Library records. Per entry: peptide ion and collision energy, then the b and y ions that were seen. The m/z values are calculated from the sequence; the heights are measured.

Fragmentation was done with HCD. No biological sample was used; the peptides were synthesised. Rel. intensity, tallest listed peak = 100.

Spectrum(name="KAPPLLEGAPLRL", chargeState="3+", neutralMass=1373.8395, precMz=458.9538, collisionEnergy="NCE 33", mzs=[132.102, 200.139, 249.674, 285.192, 288.203, 297.192, 310.710, 375.231, 378.224, 394.245, 401.287, 403.742, 491.308, 498.340, 507.329, 569.377, 588.361, 620.413, 626.398, 749.456, 755.441, 806.477, 868.525, 877.514], intensities=[17, 4, 60, 2, 7, 7, 4, 5, 1, 14, 13, 3, 3, 100, 92, 12, 3, 36, 89, 2, 44, 12, 6, 1], label=["y1", "b2", "y4++", "y5++", "y2", "b3", "b6++", "b7++", "y7++", "b4", "y3", "b8++", "y9++", "y4", "b5", "y5", "y11++", "b6", "y6", "b7", "y7", "b8", "y8", "b9"])

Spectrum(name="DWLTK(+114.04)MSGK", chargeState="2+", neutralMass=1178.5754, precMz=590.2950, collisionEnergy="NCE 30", mzs=[147.113, 204.134, 291.166, 302.114, 415.198, 422.207, 439.742, 516.245, 532.781, 664.345, 765.392, 878.476], intensities=[6, 6, 12, 81, 13, 17, 12, 4, 7, 26, 97, 100], label=["y1", "y2", "y3", "b2", "b3", "y4", "y7++", "b4", "y8++", "y5", "y6", "y7"])

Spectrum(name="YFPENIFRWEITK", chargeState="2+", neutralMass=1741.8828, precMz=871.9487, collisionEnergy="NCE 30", mzs=[147.113, 248.160, 311.139, 361.245, 603.835, 668.356, 691.830, 716.883, 790.417, 832.468, 979.536, 1092.620, 1206.663, 1335.706, 1382.653, 1432.758, 1495.737, 1596.785], intensities=[6, 14, 8, 5, 4, 2, 1, 100, 12, 2, 8, 3, 5, 3, 6, 20, 4, 1], label=["y1", "y2", "b2", "y3", "y9++", "y10++", "b10++", "y11++", "y12++", "y6", "y7", "y8", "y9", "y10", "b10", "y11", "b11", "b12"])

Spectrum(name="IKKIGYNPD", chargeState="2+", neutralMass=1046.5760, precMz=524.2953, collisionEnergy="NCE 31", mzs=[231.098, 242.186, 345.140, 370.281, 409.250, 457.777, 467.753, 483.365, 678.309, 703.450, 806.404, 817.493, 934.499], intensities=[100, 7, 6, 5, 4, 3, 9, 6, 3, 6, 32, 32, 17], label=["y2", "b2", "y3", "b3", "b7++", "b8++", "y8++", "b4", "y6", "b6", "y7", "b7", "y8"])

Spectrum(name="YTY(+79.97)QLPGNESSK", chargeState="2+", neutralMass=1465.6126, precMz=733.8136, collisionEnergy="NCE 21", mzs=[234.145, 265.118, 321.177, 450.219, 508.148, 601.758, 621.284, 636.207, 652.282, 718.337, 749.291, 831.421, 846.343, 959.479, 1146.450, 1202.509], intensities=[1, 6, 3, 1, 4, 4, 4, 14, 5, 100, 49, 11, 2, 4, 2, 8], label=["y2", "b2", "y3", "y4", "b3", "y10++", "y6", "b4", "y11++", "y7", "b5", "y8", "b6", "y9", "b9", "y10"])

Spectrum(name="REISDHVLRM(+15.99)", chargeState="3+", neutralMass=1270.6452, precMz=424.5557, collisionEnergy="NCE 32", mzs=[166.053, 286.151, 322.154, 336.187, 369.680, 399.235, 419.214, 435.238, 475.756, 486.267, 534.307, 553.807, 601.294, 671.366, 738.353], intensities=[3, 8, 2, 5, 36, 6, 10, 22, 3, 7, 19, 1, 100, 2, 13], label=["y1", "b2", "y2", "y5++", "b6++", "b3", "b7++", "y3", "b8++", "b4", "y4", "b9++", "b5", "y5", "b6"])

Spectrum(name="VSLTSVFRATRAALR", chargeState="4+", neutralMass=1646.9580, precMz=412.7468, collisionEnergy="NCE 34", mzs=[175.119, 187.108, 288.203, 379.735, 387.572, 416.583, 430.277, 450.265, 487.960, 516.970, 531.320, 580.854, 624.370, 645.370, 674.894], intensities=[16, 6, 1, 2, 1, 6, 3, 24, 44, 100, 2, 1, 5, 4, 11], label=["y1", "b2", "y2", "y7++", "y10+++", "y11+++", "y4", "y12+++", "y13+++", "y14+++", "y9++", "y10++", "y11++", "b12++", "y12++"])

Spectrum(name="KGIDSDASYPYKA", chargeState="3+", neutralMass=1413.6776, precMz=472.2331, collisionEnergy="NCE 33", mzs=[186.124, 218.150, 239.637, 299.208, 308.650, 321.168, 364.684, 381.213, 387.685, 414.235, 478.266, 501.267, 599.275, 616.294, 641.329, 687.331, 728.361, 774.363, 937.426], intensities=[11, 63, 39, 6, 1, 4, 2, 22, 2, 13, 100, 10, 2, 38, 13, 24, 7, 36, 3], label=["b2", "y2", "y4++", "b3", "b6++", "y5++", "y6++", "y3", "b8++", "b4", "y4", "b5", "b11++", "b6", "y5", "b7", "y6", "b8", "b9"])

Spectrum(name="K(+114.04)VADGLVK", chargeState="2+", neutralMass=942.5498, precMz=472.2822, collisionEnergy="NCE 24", mzs=[147.113, 246.181, 342.214, 413.251, 416.287, 528.278, 531.314, 585.299, 602.351, 698.383, 701.419, 797.452], intensities=[21, 10, 23, 7, 15, 6, 11, 2, 100, 16, 20, 19], label=["y1", "y2", "b2", "b3", "y4", "b4", "y5", "b5", "y6", "b6", "y7", "b7"])

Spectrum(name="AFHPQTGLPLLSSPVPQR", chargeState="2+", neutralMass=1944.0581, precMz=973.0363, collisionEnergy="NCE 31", mzs=[175.119, 356.172, 400.230, 453.224, 581.283, 596.352, 682.331, 683.383, 739.352, 746.928, 770.416, 795.454, 852.436, 863.984, 883.500, 937.518, 996.584, 1062.573, 1093.636, 1206.720, 1262.689, 1263.742, 1364.790, 1492.848, 1545.842, 1589.901], intensities=[5, 99, 13, 2, 3, 6, 3, 5, 4, 2, 10, 11, 13, 12, 5, 3, 3, 2, 60, 6, 2, 20, 20, 8, 4, 100], label=["y1", "b3", "y3", "b4", "b5", "y5", "b6", "y6", "b7", "y14++", "y7", "y15++", "b8", "y16++", "y8", "y17++", "y9", "b10", "y10", "y11", "b12", "y12", "y13", "y14", "b15", "y15"])

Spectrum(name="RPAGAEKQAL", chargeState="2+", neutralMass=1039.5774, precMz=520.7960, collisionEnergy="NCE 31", mzs=[132.102, 203.139, 325.198, 331.198, 355.701, 382.220, 419.730, 453.257, 455.249, 459.293, 582.299, 710.394, 838.453], intensities=[15, 15, 4, 7, 7, 9, 58, 13, 74, 4, 63, 100, 17], label=["y1", "y2", "b3", "y3", "b7++", "b4", "b8++", "b5", "b9++", "y4", "b6", "b7", "b8"])

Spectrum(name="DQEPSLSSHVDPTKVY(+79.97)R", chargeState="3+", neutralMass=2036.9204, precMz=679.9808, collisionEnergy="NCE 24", mzs=[244.093, 373.135, 422.210, 641.303, 684.819, 741.361, 784.877, 833.403, 843.412, 897.925, 958.439, 1195.523], intensities=[23, 18, 6, 2, 6, 2, 5, 100, 3, 18, 1, 1], label=["b2", "b3", "y6++", "y10++", "y11++", "y12++", "y13++", "y14++", "y6", "y15++", "y7", "b11"])